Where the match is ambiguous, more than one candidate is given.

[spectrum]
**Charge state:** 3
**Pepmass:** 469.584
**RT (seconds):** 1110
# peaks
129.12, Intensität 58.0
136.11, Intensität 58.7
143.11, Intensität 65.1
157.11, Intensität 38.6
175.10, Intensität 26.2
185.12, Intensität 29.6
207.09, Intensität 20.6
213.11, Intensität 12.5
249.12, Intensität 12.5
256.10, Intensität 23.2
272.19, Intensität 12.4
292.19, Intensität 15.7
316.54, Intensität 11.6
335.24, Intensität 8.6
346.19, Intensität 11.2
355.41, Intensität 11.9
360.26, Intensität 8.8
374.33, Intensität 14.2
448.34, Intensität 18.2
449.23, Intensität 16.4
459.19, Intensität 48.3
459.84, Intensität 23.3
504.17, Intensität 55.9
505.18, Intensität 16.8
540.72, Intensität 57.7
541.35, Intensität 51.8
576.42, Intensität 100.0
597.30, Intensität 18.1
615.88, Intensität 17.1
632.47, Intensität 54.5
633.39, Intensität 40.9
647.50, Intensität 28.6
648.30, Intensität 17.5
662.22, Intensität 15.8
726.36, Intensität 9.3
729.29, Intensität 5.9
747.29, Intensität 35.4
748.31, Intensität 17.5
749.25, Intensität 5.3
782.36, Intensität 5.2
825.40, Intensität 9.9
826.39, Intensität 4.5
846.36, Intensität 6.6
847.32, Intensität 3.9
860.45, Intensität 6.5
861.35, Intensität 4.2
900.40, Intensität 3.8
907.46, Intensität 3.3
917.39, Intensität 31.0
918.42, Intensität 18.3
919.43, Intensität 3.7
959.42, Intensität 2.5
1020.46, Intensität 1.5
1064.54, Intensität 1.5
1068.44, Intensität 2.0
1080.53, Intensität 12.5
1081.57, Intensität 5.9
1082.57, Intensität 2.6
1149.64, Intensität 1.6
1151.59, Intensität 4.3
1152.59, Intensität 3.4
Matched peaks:
ion	m/z
imm(Y)	136.11
b2	143.11
y1-H2O	157.11
y1	175.10
b3	256.10
y6^2	316.54
y3	346.19
y7^2	374.33
y9^2	459.19
y5	504.17
y5 isotope	505.18
y10^2	540.72
y11^2	576.42
y6 or y12^2	632.47
y7-H2O	729.29
y7	747.29
y7 isotope	748.31
y8	860.45
y8 isotope	861.35
y9-NH3	900.40
y9	917.39
y9 isotope	918.42
y10	1080.53
y10 isotope	1081.57
y11	1151.59
y11 isotope	1152.59
Peptide candidates:
1. AALAYGLDKGTGNR (confidence 99%)
Mods: none
Chemical formula: C60H99N19O20
Theoretical neutral mass: 1405.7314 Da
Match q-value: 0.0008
Precursor neutral mass: 1405.730 Da
Residues whose order the peaks leave open: G10-T11, G12-N13

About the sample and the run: Peptides were produced with trypsin as the protease. How were the spectra acquired? On Orbitrap Fusion, using HCD. The fragment scans are low resolution (about ±0.5 m/z).